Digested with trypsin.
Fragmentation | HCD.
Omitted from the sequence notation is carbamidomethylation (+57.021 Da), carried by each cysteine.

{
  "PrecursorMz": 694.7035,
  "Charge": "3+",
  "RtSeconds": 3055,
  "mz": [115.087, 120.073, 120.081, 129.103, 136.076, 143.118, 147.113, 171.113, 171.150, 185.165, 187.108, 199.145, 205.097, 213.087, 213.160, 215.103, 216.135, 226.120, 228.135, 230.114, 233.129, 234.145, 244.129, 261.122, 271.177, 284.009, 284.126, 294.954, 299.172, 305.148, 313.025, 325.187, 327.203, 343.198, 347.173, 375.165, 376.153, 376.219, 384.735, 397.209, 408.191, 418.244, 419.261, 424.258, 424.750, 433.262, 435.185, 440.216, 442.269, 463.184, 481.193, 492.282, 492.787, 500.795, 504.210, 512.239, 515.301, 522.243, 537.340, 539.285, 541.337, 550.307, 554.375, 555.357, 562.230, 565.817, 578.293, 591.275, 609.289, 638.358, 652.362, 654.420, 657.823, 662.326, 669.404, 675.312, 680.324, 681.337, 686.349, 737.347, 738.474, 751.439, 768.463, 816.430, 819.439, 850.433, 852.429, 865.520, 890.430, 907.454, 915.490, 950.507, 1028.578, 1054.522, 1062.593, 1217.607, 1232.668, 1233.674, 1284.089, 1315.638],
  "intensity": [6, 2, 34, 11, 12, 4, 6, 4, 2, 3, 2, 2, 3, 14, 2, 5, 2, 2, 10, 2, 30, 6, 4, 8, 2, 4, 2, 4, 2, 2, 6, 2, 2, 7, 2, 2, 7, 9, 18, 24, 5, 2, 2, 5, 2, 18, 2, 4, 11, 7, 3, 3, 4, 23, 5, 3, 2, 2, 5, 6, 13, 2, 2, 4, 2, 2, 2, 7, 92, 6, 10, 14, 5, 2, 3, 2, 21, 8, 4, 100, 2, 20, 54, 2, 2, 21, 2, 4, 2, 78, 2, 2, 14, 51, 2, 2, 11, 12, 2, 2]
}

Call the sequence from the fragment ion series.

The precursor at m/z 694.7035 with charge 3+ has a neutral mass of 2081.089 Da.

y ladder as read from the C-terminus, with water plus a proton (19.018) as the base:
y1 147.113: +128.095 = K
y2 234.145: +87.032 = S
y3 397.209: +163.064 = Y
y4 512.239: +115.030 = D
y5 609.289: +97.050 = P
y6 680.324: +71.035 = A
y7 737.347: +57.023 = G
y8 850.433: +113.086 = L/I
y9 907.454: +57.021 = G
y10 1054.522: +147.068 = F
Mass difference, last y ion to MH+: 1027.57 = a stretch of undetermined residues

b series | from N-terminus | start H+ (1.007):
b2 215.103: +214.096 = a gap that could be D + V
b3 343.198: +128.095 = K
b4 442.269: +99.071 = V
b5 541.337: +99.068 = V
b6 654.420: +113.083 = L/I
b7 768.463: +114.043 = N
b8 865.520: +97.057 = P
b9 1028.578: +163.058 = Y
b11 1232.668: +204.090 = a gap that could be F + G

Putting the steps together: [214.096]KVVLNPYFGLGAPDYSK. This is not a full sequence. Read L as L or I.

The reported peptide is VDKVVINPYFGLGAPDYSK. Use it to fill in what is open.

214.096 = VD (calculated 214.095)
The peptide's calculated mass is 2081.083 Da.

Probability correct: 0.99
Peaks accounted for: 120.08 immonium F, 129.10 y1-H2O, 136.08 immonium Y, 143.12 int. GL-CO, 147.11 y1, 171.11 int. GL, 171.15 int. VV-CO, 185.17 int. VI-CO, 187.11 a2, 199.15 int. VV, 205.10 int. FG, 213.09 int. PD, 213.16 int. VI, 215.10 b2, 216.14 y2-H2O, 226.12 int. GAP, 228.14 int. IN, 233.13 int. PY-CO, 234.15 y2, 244.13 int. DK, 261.12 int. PY, 284.13 int. APD, 299.17 int. GLGA, 305.15 y5^2, 325.19 b3-H2O, 327.20 int. VIN, 343.20 b3, 375.17 int. NPY, 376.15 int. PDY, 376.22 b7-NH3^2, 384.74 b7^2, 397.21 y3, 408.19 int. PYF, 424.26 b4-H2O, 424.75 b8-NH3^2, 433.26 b8^2, 442.27 b4, 463.18 int. PDYS, 512.24 y4, 541.34 b5, 591.28 y5-H2O, 609.29 y5, 654.42 b6, 657.82 y12^2, 680.32 y6, 737.35 y7, 751.44 b7-NH3, 768.46 b7, 850.43 y8, 865.52 b8, 890.43 y9-NH3, 907.45 y9, 1028.58 b9, 1054.52 y10, 1232.67 b11, 1233.67 b11+i